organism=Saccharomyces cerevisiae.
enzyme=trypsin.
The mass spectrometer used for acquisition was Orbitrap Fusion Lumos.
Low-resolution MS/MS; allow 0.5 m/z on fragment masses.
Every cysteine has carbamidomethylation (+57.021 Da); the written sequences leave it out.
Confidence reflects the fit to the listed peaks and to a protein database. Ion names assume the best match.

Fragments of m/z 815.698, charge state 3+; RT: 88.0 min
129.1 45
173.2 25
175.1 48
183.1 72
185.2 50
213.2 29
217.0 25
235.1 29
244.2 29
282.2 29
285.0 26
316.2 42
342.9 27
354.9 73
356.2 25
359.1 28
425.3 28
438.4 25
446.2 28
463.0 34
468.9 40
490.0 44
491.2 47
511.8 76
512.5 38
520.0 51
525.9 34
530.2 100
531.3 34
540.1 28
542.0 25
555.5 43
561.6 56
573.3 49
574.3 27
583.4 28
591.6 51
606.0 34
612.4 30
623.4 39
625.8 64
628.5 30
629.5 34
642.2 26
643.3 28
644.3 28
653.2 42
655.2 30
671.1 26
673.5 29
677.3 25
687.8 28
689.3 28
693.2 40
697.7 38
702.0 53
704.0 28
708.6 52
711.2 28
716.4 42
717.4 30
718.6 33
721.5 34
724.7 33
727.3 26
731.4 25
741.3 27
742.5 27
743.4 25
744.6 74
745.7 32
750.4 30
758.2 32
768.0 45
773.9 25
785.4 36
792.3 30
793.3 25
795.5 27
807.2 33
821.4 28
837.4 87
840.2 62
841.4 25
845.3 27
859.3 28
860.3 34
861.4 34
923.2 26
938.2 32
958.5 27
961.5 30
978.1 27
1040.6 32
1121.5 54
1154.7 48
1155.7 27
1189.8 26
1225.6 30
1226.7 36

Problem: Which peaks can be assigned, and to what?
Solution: 175.1 -> y1+ +R, 491.2 -> y4+ +QST, 606.0 -> y5+ +D, 693.2 -> y6+ +S, 750.4 -> y7+ +G, 837.4 -> y8+ +S, 938.2 -> y9+ +T, 1225.6 -> y12+ +ADT, 235.1 -> b2+ +HP, 840.2 -> b7+, 525.9 -> b9++ +PI, 1121.5 -> b10+ +A, 704.0 -> b13++ +VAD, 978.1 -> b19++, 217.0 -> b2-H2O+, 530.2 -> b5-H3PO4+, 1154.7 -> y22++ or y11+, 531.3 -> b5-H3PO4+ 13C

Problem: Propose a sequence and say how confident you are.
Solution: HPEPS[Phospho]PDPIAVADTTSGSDQSTR (confidence 99%)

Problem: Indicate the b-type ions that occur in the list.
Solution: b2, b7, b9, b10, b13 and b19.

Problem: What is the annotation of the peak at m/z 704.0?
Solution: The annotation at m/z 704.0 is b13++, which stands for the first 13 residues (HPEPSPDPIAVAD), charge 2+.